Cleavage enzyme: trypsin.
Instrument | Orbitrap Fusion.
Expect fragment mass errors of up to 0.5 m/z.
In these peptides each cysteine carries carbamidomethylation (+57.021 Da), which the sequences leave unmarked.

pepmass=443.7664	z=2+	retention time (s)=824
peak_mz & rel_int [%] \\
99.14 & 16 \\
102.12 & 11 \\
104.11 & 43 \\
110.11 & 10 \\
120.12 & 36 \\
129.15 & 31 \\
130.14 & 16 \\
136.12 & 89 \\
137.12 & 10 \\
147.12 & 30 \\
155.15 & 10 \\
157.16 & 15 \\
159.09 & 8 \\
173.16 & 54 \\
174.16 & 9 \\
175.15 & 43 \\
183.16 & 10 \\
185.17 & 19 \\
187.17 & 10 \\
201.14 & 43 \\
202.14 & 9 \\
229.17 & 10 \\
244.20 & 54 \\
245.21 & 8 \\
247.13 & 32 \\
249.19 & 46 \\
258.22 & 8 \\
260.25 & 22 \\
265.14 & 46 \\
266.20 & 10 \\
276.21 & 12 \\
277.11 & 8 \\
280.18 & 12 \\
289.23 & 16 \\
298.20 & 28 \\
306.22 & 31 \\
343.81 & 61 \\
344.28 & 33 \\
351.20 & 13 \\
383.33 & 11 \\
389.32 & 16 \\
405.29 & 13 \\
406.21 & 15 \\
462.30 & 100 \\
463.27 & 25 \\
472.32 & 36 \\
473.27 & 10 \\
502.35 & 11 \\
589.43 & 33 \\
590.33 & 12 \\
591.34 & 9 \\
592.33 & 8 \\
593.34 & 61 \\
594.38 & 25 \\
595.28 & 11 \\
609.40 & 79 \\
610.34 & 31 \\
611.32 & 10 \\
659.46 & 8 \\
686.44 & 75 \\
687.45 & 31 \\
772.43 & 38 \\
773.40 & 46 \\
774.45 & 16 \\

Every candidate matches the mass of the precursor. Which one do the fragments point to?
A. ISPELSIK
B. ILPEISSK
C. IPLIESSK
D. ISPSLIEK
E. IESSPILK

Candidate D.

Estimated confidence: near certain
Marked peaks:
686.44	y_6
343.81	y_6^2
593.34	b_6-H2O
173.16	a_2
773.40	y_7
201.14	b_2
589.43	y_5
129.15	y_1-H2O
687.45	y_6 M+1
147.12	y_1
298.20	b_3
594.38	b_6-H2O M+1
774.45	y_7 M+1
389.32	y_3
590.33	y_5 M+1
276.21	y_2
280.18	b_3-H2O
502.35	y_4
183.16	b_2-H2O